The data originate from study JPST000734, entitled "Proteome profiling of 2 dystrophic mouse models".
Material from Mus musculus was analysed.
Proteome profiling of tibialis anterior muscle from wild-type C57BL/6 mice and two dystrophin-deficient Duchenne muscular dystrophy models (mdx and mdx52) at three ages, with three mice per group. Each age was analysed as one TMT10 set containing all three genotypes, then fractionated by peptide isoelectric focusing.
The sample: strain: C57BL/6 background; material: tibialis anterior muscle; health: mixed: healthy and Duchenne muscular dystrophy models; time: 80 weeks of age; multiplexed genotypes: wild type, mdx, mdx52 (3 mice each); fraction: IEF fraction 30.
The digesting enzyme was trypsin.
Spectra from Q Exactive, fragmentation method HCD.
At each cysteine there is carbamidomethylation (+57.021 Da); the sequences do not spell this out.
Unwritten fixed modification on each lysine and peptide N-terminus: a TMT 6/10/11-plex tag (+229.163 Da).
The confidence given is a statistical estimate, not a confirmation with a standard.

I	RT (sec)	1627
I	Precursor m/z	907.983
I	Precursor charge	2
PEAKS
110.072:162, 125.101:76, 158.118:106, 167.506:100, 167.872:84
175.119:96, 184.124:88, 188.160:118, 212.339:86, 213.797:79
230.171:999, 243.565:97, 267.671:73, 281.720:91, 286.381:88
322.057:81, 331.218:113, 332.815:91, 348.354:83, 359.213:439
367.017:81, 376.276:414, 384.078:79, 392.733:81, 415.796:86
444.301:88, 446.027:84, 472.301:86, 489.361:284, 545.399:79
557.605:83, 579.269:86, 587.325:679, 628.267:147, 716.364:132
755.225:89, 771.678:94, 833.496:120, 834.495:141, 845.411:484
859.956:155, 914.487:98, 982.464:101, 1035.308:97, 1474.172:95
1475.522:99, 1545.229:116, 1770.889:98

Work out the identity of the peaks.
{"110.072": "immonium H", "230.171": "tag ion", "331.218": "a1+", "359.213": "b1+", "376.276": "y1+", "444.301": "a2+", "472.301": "b2+", "489.361": "y2+", "587.325": "b3+", "716.364": "b4+", "833.496": "y5+", "845.411": "b5+", "982.464": "b6+"}

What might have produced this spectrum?
* ELDEEHSQELK, 99%

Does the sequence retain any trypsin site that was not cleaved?
Missed cleavages: none.

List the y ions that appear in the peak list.
y1, y2 and y5.

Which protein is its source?
STE20-like serine/threonine-protein kinase (Slk, O54988), residues 1164 to 1174.

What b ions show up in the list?
b1, b2, b3, b4, b5 and b6.